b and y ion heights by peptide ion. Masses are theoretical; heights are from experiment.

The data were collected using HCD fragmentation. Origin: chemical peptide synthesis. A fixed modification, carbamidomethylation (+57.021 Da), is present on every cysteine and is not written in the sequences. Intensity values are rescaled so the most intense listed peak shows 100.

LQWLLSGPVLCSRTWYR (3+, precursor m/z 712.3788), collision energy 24
242.1499 45 b2+
428.2292 16 b3+
541.3133 8 b4+
669.3428 14 y10++
697.8535 25 y11++
741.3695 49 y12++
797.9116 51 y13++
854.4536 39 y14++
947.4933 100 y15++
1011.5225 4 y16++

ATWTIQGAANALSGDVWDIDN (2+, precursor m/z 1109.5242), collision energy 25
133.0608 28 y1+
248.0877 100 y2+
361.1718 44 y3+
460.2191 61 b4+
476.1987 50 y4+
573.3031 22 b5+
662.2780 94 y5+
701.3617 39 b6+
829.4203 56 b8+
900.4574 33 b9+
933.3948 17 y8+
1014.5003 39 b10+
1020.4269 39 y9+
1085.5375 83 b11+
1133.5110 39 y10+
1198.6215 56 b12+
1204.5481 17 y11+
1318.5909 17 y12+
1517.6866 22 y15+
1556.7704 22 b16+
1645.7452 17 y16+

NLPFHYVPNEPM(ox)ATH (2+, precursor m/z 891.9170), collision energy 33
156.0768 100 y1+
228.1343 20 b2+
257.1244 36 y2+
325.1870 25 b3+
328.1616 20 y3+
472.2554 4 b4+
475.1969 5 y4+
572.2497 58 y5+
606.2958 2 b10++
609.3143 26 b5+
656.2930 22 y11++
701.2923 6 y6+
729.8271 3 y12++
772.3777 48 b6+
778.3536 23 y13++
815.3352 3 y7+
834.8956 3 y14++
871.4461 58 b7+
912.3880 89 y8+
1011.4564 21 y9+
1082.5417 3 b9+
1174.5198 17 y10+
1211.5844 16 b10+
1311.5786 6 y11+
1458.6471 3 y12+
1555.6998 3 y13+

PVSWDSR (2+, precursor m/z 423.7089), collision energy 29
175.1190 7 y1+
197.1284 20 b2+
262.1510 54 y2+
284.1605 5 b3+
377.1779 4 y3+
563.2573 9 y4+
585.2667 2 b5+
650.2892 100 y5+
749.3577 34 y6+

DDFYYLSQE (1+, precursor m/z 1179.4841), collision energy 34
231.0612 10 b2+
276.1190 8 y2+
363.1510 10 y3+
378.1296 100 b3+
476.2351 2 y4+
541.1929 36 b4+
639.2985 2 y5+
704.2562 9 b5+
817.3403 2 b6+

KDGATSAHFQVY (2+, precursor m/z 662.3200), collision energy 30
182.0812 10 y1+
244.1292 7 b2+
281.1496 7 y2+
372.1878 2 b4+
384.6854 23 b8++
409.2082 3 y3+
458.2196 22 b9++
473.2354 2 b5+
522.2489 100 b10++
556.2766 1 y4+
571.7831 41 b11++
631.3046 8 b7+
693.3355 5 y5+
764.3726 1 y6+
768.3635 18 b8+
851.4046 2 y7+
915.4319 21 b9+
952.4523 3 y8+
1043.4905 7 b10+
1080.5109 5 y10+
1195.5378 7 y11+

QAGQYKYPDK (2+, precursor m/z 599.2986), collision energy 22
147.1128 44 y1+
200.1030 33 b2+
359.1925 100 y3+
385.1830 11 b4+
499.7507 22 y8++
522.2559 56 y4+
526.2458 33 b9++
535.2693 44 y9++
650.3508 22 y5+
676.3413 22 b6+
813.4141 33 y6+
839.4046 44 b7+
998.4942 67 y8+
1051.4844 33 b9+
1069.5312 22 y9+

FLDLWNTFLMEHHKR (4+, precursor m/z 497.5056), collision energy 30
175.1190 25 y1+
220.6400 2 y3++
261.1598 33 b2+
289.1695 16 y4++
303.2139 14 y2+
353.6908 11 y5++
366.5273 1 y8+++
376.1867 53 b3+
419.2111 54 y6++
440.2728 29 y3+
475.7531 100 y7++
489.2708 13 b4+
549.2873 67 y8++
562.2695 7 b13+++
577.3317 30 y4+
599.8111 47 y9++
656.8326 27 y10++
675.3501 8 b5+
706.3743 26 y5+
749.8723 9 y11++
789.3930 6 b6+
837.4148 31 y6+
890.4407 2 b7+
950.4989 14 y7+
1097.5673 2 y8+